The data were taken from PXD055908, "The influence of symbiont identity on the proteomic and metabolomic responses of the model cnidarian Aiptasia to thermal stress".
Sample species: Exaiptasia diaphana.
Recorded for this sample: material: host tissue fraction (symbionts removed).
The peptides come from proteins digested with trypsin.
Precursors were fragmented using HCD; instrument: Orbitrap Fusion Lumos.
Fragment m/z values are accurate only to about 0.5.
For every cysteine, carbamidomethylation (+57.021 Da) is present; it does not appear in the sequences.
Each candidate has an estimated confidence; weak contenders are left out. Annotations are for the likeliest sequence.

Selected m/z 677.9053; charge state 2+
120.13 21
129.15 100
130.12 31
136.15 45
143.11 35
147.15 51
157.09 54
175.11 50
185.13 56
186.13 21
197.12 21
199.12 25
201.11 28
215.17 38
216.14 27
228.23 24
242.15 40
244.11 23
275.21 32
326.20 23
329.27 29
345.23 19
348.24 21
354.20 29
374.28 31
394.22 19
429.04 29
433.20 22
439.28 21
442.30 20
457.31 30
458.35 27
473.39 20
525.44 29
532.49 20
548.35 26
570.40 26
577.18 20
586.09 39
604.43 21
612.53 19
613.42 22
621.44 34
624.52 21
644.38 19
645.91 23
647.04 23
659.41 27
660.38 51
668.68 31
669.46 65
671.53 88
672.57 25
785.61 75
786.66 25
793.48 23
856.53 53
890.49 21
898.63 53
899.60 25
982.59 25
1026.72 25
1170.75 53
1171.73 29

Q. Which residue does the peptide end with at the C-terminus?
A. K, lysine.

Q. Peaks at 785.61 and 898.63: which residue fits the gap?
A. Difference 113.02, in line with leucine or isoleucine (L/I) (residue mass 113.08).

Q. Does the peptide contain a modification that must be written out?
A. No modifications to list.

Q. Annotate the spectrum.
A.
* 147.15 = y1
* 275.21 = y2
* 374.28 = y3
* 473.39 = y4
* 671.53 = y6
* 785.61 = y7
* 898.63 = y8
* 1026.72 = y9
* 1170.75 = y11
* 586.09 = y11²⁺
* 621.44 = y12²⁺
* 185.13 = b2
* 242.15 = b3
* 329.27 = b4
* 457.31 = b5
* 570.40 = b6
* 129.15 = y1-H2O
* 439.28 = b5-H2O
* 157.09 = a2
* 668.68 = p-H2O²⁺
* 672.57 = y6 M+1
* 786.66 = y7 M+1
* 899.60 = y8 M+1
* 1171.73 = y11 M+1

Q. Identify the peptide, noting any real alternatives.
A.
* LAGSQLNPTVVKK (0.99)

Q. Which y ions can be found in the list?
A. y1, y2, y3, y4, y6, y7, y8, y9, y11 and y12.